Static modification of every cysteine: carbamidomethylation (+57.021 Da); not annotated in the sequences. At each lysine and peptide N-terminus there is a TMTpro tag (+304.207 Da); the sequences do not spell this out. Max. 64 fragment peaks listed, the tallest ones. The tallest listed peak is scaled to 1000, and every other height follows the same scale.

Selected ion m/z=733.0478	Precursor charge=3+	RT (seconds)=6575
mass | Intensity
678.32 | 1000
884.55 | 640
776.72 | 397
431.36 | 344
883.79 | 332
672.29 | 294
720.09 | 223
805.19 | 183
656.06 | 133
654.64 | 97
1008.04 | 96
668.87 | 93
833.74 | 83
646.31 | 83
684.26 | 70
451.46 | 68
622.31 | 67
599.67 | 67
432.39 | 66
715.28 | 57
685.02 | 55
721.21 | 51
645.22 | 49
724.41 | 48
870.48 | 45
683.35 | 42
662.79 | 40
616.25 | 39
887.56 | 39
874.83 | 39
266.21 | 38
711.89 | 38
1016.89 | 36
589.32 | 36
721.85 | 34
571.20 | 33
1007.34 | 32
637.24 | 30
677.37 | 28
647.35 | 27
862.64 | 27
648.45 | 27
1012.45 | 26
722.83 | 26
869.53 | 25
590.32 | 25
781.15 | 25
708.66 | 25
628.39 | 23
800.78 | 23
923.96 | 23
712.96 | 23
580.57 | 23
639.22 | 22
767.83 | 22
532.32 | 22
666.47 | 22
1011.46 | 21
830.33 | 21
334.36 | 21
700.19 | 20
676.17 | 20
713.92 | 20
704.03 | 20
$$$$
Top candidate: FGQAATMEGIGAIGGTPPAF
Match confidence: fairly confident
Other possibilities: none in contention
Modified residues: only the fixed ones | Molecular formula: C93[13C]7H154N22[15N]2O29S | Theoretical neutral mass: 2196.1210 Da | Intensity explained: 36% | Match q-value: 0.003 | Protein: Non-POU domain-containing octamer-binding protein (NONO, Q15233) | Neutral mass: 2196.122 Da
Assignments: 431.36 y4, 432.39 y4+i, 532.32 y5, 589.32 y6, 637.24 b3, 646.31 y7, 647.35 y7+i, 656.06 b10^2, 720.09 b12^2, 776.72 b13^2, 805.19 b14^2, 830.33 y9, 833.74 b15^2, 883.79 b16^2, 887.56 y10, 1011.46 b7

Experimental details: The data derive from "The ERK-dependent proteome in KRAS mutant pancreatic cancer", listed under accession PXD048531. Material from Homo sapiens was analysed. The sample: material: cultured cells; health: pancreatic ductal adenocarcinoma (KRAS mutant); extract: total peptides (global proteome); multiplexed conditions: SCH772984 1 uM vs vehicle (DMSO), 1 h and 24 h; fraction: 8. The proteins had been digested by trypsin. Mass spectrometer Orbitrap Fusion Lumos, fragmentation CID. Fragments were measured at unit resolution, so match them within 0.5 m/z.